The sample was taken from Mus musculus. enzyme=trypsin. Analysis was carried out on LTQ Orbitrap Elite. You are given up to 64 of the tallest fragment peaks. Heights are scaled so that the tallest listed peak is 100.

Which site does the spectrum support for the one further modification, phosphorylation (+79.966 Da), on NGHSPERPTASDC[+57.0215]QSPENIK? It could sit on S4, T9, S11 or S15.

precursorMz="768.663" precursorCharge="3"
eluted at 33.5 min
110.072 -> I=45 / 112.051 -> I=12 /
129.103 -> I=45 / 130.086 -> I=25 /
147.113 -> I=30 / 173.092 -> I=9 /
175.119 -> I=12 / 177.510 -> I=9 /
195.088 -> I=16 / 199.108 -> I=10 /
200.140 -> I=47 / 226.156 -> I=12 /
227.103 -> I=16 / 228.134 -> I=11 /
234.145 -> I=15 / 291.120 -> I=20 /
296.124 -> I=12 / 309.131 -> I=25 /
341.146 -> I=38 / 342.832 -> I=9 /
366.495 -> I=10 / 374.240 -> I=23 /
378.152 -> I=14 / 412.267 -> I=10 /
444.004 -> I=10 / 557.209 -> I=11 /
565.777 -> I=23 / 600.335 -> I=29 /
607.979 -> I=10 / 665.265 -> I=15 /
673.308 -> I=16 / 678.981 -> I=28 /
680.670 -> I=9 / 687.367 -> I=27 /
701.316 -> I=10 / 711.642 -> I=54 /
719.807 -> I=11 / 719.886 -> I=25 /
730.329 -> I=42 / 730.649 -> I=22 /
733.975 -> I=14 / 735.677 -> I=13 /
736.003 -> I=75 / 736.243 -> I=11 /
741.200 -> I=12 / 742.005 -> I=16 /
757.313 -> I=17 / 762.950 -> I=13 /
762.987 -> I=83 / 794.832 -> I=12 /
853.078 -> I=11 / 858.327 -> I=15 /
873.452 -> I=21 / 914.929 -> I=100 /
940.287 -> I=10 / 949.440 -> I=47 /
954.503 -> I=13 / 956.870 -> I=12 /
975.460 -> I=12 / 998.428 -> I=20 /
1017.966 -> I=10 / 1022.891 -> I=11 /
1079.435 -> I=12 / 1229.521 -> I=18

NGHS[+79.9663]PERPTASDC[+57.0215]QSPENIK, with S4 as the site. S4 fits b7 at 858.327 and y16++ at 914.929; the alternative, T9, fails to. With the modification on S4 there is a fit to b7 at 858.327 and y16++ at 914.929; with it on S11 there is not. The modification must be on S4, not on S15, to fit b12++ at 665.265, y6 at 687.367 and y16++ at 914.929.

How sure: very high, 99%
Identified fragments:
914.929: y16++
762.987: precursor-NH3+++
736.003: precursor-H3PO4+++
711.642: y18+++
200.140: internal-NI-CO
949.440: y17-H3PO4++
129.103: y1-H2O
110.072: imm H
341.146: internal-PEN
147.113: y1
600.335: y5
687.367: y6
309.131: b3
130.086: y1-NH3
374.240: y3
730.649: y19+++
998.428: y17++
291.120: b3-H2O
195.088: internal-GH
227.103: internal-PE
665.265: b12++
858.327: b7
378.152: b4-H3PO4
956.870: b17-H2O++
1079.435: b19++
975.460: y8
1022.891: b18++
228.134: internal-NI
199.108: internal-PT
1017.966: y18-H3PO4++
173.092: internal-TA